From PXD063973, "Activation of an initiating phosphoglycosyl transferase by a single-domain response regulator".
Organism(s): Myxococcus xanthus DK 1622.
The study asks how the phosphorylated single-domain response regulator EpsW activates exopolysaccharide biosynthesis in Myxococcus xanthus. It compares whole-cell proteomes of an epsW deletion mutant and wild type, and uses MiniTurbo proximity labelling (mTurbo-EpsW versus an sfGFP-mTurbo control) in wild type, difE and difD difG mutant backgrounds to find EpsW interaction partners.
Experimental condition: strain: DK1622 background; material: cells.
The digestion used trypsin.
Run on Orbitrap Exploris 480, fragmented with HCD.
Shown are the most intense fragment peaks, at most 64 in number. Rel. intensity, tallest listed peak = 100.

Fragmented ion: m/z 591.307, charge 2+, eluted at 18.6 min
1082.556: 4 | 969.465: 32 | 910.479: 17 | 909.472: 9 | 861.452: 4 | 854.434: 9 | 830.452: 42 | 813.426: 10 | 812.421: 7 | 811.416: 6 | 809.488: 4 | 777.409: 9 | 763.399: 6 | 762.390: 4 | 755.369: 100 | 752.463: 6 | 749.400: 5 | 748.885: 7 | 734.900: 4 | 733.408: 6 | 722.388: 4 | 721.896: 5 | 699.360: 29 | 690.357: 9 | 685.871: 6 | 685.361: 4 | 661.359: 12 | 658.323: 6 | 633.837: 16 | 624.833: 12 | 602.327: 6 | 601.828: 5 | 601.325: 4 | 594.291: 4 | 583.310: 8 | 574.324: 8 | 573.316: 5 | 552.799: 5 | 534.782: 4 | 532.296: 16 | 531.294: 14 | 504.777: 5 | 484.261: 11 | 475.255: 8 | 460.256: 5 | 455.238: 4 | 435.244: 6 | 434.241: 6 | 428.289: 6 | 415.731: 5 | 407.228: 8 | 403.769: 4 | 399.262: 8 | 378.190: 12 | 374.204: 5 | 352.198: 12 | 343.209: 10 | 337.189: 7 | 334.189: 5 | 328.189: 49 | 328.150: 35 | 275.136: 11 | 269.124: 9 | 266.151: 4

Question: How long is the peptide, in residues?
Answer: Residue count: 11.

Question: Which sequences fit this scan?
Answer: VLDVPAEDAPR (prob. 0.90)

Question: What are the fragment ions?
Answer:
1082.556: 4 [y10] | 969.465: 32 [y9] | 910.479: 17 [unassigned] | 909.472: 9 [unassigned] | 861.452: 4 [unassigned] | 854.434: 9 [y8] | 830.452: 42 [unassigned] | 813.426: 10 [unassigned] | 812.421: 7 [unassigned] | 811.416: 6 [unassigned] | 809.488: 4 [unassigned] | 777.409: 9 [unassigned] | 763.399: 6 [unassigned] | 762.390: 4 [unassigned] | 755.369: 100 [y7] | 752.463: 6 [unassigned] | 749.400: 5 [unassigned] | 748.885: 7 [unassigned] | 734.900: 4 [unassigned] | 733.408: 6 [unassigned] | 722.388: 4 [unassigned] | 721.896: 5 [unassigned] | 699.360: 29 [unassigned] | 690.357: 9 [unassigned] | 685.871: 6 [unassigned] | 685.361: 4 [unassigned] | 661.359: 12 [unassigned] | 658.323: 6 [y6] | 633.837: 16 [unassigned] | 624.833: 12 [unassigned] | 602.327: 6 [unassigned] | 601.828: 5 [unassigned] | 601.325: 4 [unassigned] | 594.291: 4 [unassigned] | 583.310: 8 [unassigned] | 574.324: 8 [unassigned] | 573.316: 5 [unassigned] | 552.799: 5 [unassigned] | 534.782: 4 [unassigned] | 532.296: 16 [unassigned] | 531.294: 14 [unassigned] | 504.777: 5 [unassigned] | 484.261: 11 [unassigned] | 475.255: 8 [unassigned] | 460.256: 5 [unassigned] | 455.238: 4 [unassigned] | 435.244: 6 [unassigned] | 434.241: 6 [unassigned] | 428.289: 6 [unassigned] | 415.731: 5 [unassigned] | 407.228: 8 [unassigned] | 403.769: 4 [unassigned] | 399.262: 8 [unassigned] | 378.190: 12 [y7²⁺] | 374.204: 5 [unassigned] | 352.198: 12 [unassigned] | 343.209: 10 [y3] | 337.189: 7 [unassigned] | 334.189: 5 [unassigned] | 328.189: 49 [b3] | 328.150: 35 [unassigned] | 275.136: 11 [unassigned] | 269.124: 9 [unassigned] | 266.151: 4 [unassigned]

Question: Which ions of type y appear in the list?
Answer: y3, y6, y7, y8, y9 and y10.

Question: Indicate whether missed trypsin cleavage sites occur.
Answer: No missed cleavages.

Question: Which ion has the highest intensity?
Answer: m/z 755.369: y7, the last 7 residues (PAEDAPR), charge 1+.